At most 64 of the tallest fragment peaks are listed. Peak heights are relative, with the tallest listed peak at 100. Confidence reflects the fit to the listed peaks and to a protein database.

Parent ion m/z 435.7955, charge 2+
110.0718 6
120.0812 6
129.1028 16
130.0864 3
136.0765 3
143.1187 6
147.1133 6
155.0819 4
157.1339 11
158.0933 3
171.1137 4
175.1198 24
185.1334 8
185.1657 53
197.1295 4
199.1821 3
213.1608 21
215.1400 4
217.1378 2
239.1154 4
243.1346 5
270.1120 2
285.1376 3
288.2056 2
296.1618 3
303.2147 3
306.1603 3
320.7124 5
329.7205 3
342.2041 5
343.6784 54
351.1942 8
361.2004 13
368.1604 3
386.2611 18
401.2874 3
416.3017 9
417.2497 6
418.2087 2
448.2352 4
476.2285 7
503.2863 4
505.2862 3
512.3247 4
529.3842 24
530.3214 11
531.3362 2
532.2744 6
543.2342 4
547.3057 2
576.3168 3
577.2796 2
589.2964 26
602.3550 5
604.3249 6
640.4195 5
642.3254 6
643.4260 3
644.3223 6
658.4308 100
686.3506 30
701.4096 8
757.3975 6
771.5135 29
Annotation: y1 +K 147.1133; y2 +R 303.2147; y3 +I 416.3017; y4 +I 529.3842; y5 +E 658.4308; y5(2+) 329.7205; y6 +L 771.5135; y6(2+) 386.2611; b2 +VL 213.1608; b3 +E 342.2041; y1-H2O 129.1028; y1-NH3 130.0864; y5-H2O 640.4195; y5-H2O(2+) 320.7124; a2 185.1657; internal-LE-CO 215.1400; internal-LE 243.1346; internal-EIIR 512.3247
Peptide candidates: {"VLEIIRK": "99%"}
Modifications: none; Chemical formula: C40H75N11O10; Theoretical neutral mass: 869.5698 Da; Share of listed intensity explained: 48%; Backbone bonds with an ion: 6 of 6; From protein: Chemotaxis protein CheV (cheV-2, Q72EC6); Residues: 38-44; Order not shown by the fragments: none
Likely also present: IAPGDLER, 2+, precursor 435.74. Ions: y1 175.1198; y3 417.2497; y4 532.2744; y5 589.2964; y6 686.3506

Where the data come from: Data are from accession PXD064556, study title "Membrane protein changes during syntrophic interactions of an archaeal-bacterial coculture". Species listed for the study: Nitratidesulfovibrio vulgaris str. Hildenborough and Methanococcus maripaludis S2. Digestion was done with trypsin. Which instrument and fragmentation? Orbitrap Exploris 480 and HCD.